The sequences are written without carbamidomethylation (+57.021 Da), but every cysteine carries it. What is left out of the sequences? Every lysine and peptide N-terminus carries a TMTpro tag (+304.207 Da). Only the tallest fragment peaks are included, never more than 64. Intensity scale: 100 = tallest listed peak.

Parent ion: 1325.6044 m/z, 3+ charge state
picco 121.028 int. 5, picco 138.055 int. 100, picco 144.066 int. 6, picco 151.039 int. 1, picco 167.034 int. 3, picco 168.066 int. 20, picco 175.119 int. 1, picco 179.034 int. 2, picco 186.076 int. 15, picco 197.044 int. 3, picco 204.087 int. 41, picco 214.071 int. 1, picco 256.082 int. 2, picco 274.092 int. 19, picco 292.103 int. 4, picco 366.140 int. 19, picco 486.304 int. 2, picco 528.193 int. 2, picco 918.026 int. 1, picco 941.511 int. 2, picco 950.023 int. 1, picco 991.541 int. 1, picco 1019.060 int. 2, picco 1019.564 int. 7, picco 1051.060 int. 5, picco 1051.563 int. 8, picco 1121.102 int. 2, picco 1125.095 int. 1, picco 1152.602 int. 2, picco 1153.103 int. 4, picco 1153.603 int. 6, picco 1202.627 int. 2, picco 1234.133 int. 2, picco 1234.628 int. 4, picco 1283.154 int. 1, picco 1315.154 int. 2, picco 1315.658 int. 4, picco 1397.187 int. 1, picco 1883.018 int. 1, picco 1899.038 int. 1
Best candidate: unknown
Measured neutral mass: 3973.791 Da

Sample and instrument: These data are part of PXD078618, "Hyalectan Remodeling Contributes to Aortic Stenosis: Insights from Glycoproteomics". The sample was obtained from Homo sapiens. Sample conditions: material: aortic valve leaflet; extract: guanidine HCl extract, glycopeptide enriched (HILIC-Z); multiplexed groups: control valve, noncalcified and calcified regions of diseased valve, pooled reference. Protease used: trypsin. The fragmentation method was HCD, and the measurements were made on Orbitrap Ascend.